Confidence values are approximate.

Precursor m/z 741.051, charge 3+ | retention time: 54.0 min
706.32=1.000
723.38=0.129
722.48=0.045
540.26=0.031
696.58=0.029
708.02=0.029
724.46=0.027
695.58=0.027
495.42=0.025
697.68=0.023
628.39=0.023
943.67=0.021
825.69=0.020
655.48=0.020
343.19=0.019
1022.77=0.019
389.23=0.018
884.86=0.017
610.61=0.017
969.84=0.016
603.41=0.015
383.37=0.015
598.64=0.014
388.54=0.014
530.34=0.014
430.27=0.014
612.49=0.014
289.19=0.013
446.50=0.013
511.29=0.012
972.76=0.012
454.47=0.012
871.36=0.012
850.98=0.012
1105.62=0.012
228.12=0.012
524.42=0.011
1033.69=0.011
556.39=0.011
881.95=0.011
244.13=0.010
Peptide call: VLGSPEEVLDRTDIHTFHR
Match probability: 55%
Observed mass: 2220.131 Da
Fragment assignments:
708.02	y18³⁺
706.32	b13²⁺ or y11²⁺

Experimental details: The sample was digested using trypsin. Fragment tolerance: 0.5 m/z.